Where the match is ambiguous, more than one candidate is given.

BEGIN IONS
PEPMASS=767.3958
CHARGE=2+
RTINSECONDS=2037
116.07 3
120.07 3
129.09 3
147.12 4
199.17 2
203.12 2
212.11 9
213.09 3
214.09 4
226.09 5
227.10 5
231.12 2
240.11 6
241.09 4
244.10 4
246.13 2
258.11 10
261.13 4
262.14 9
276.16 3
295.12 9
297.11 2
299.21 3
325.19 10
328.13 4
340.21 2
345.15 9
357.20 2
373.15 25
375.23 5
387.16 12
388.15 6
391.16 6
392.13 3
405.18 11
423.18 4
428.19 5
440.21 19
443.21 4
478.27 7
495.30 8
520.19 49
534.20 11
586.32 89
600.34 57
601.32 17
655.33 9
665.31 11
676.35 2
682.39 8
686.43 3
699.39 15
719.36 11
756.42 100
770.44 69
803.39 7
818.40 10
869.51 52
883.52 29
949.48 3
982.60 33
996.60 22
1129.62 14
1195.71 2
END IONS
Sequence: E(me)NFM(ox)LIGLPNLDK, 85%
PTMs: methylation on E1 and oxidation on M4; Intensity explained: 44%; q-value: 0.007; Residues the ladder does not order: E1-N2, G7-L8, P9-L11, D12-K13
Explained peaks: 262.14 [y2], 586.32 [y5], 756.42 [y7], 869.51 [y8], 982.60 [y9], 1129.62 [y10], 258.11 [b2], 405.18 [b3], 665.31 [b5], 682.39 [y6-17], 241.09 [b2-17], 387.16 [b3-18], 388.15 [b3-17], 534.20 [b4-18], 116.07 [a1], 325.19 [internal LPN]

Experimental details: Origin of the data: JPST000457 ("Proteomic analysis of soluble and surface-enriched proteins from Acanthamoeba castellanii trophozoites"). The study profiles proteins of Acanthamoeba castellanii trophozoites to find candidates for immunodiagnosis and host infection. Soluble and surface-enriched protein fractions were separated by SDS-PAGE, and excised gel bands were analysed by LC-MS/MS. Recorded for this sample: organism: Acanthamoeba castellanii; material: trophozoite cells; method: SDS-PAGE gel bands, nanoESI LC-MS/MS. The protein sample was treated with trypsin for digestion.